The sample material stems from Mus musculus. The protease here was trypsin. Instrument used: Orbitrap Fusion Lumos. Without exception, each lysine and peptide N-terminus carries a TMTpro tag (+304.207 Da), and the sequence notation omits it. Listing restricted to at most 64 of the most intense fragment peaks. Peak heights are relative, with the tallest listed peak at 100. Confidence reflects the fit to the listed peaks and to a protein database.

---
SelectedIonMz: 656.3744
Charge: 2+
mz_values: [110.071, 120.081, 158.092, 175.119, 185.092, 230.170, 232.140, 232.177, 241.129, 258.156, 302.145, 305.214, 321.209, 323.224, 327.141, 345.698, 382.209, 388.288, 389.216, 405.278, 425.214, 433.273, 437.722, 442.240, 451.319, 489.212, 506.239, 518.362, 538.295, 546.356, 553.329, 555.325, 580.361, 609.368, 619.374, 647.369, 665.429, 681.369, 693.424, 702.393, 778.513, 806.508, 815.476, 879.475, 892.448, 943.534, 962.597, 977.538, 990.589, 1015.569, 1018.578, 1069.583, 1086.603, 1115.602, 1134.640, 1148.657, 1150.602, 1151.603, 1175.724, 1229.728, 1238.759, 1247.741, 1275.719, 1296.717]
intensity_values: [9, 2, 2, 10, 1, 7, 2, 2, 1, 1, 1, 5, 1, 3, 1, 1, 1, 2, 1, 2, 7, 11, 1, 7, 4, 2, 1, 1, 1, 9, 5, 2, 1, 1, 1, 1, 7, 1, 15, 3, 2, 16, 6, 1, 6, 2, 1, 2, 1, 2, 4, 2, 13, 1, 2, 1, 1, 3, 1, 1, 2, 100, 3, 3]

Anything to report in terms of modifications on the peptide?
Yes, the peptide is modified: oxidation on M7.

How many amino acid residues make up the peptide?
Its length is 8 residues.

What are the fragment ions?
175.119 y_1 +R | 506.239 y_4 +PSM[+15.9949] | 879.475 y_7 +LFL | 433.273 b_1 +Q | 546.356 b_2 +L | 693.424 b_3 +F | 806.508 b_4 +L | 990.589 b_6 +PS | 158.092 y_1-NH3 | 258.156 y_2-CH4SO | 442.240 y_4-CH4SO | 489.212 y_4-NH3 | 555.325 y_5-CH4SO | 702.393 y_6-CH4SO | 815.476 y_7-CH4SO | 405.278 a_1 | 518.362 a_2 | 665.429 a_3 | 778.513 a_4 | 962.597 a_6 | 647.369 parent-H2O(2+) | 120.081 imm(F) | 305.214 cleaved tag

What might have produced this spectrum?
QLFLPSM[+15.9949]R - confident

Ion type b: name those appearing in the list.
b1, b2, b3, b4 and b6.